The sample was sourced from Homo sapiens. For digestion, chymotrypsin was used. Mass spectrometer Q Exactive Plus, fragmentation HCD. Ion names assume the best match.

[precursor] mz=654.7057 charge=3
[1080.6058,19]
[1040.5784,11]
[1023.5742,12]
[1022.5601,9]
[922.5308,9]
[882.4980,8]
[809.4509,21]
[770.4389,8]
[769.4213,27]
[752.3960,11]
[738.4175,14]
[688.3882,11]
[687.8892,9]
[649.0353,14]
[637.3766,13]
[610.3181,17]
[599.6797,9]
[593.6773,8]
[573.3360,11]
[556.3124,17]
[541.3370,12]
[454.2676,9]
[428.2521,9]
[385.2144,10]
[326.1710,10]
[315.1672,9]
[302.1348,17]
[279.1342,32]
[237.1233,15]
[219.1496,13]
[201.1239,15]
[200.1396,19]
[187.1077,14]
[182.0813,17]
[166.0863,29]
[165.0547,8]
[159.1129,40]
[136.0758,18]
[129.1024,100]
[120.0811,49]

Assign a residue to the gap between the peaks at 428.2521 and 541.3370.
A residue mass of 113.0841, that of leucine or isoleucine (L/I), matches the observed gap of 113.0849.

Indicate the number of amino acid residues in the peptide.
Residue count: 19.

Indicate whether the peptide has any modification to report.
No, nothing to report.

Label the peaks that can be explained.
166.0863 [y1] | 237.1233 [y2] | 610.3181 [y6] | 738.4175 [y7] | 809.4509 [y8] | 922.5308 [y9] | 1023.5742 [y10] | 1080.6058 [y11] | 200.1396 [b2] | 315.1672 [b3] | 428.2521 [b4] | 541.3370 [b5] | 769.4213 [b7] | 385.2144 [b7^2+] | 882.4980 [b8] | 1040.5784 [b10] | 637.3766 [b6-18] | 752.3960 [b7-17] | 1022.5601 [b10-18] | 649.0353 [parent-17^3+] | 120.0811 [imm. F]

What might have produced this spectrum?
KADLINNLGTIAKSGTKAF
Estimated confidence: 99%

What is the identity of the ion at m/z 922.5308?
It is y9 at m/z 922.5308: the last 9 residues (IAKSGTKAF), charge 1+.

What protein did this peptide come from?
Heat shock protein HSP 90-alpha A2 (HSP90AA2P, Q14568), residues 100 to 118 (shared; other genes: 2).

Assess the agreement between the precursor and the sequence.
Calculated m/z: 654.7055; error: +0.4 ppm.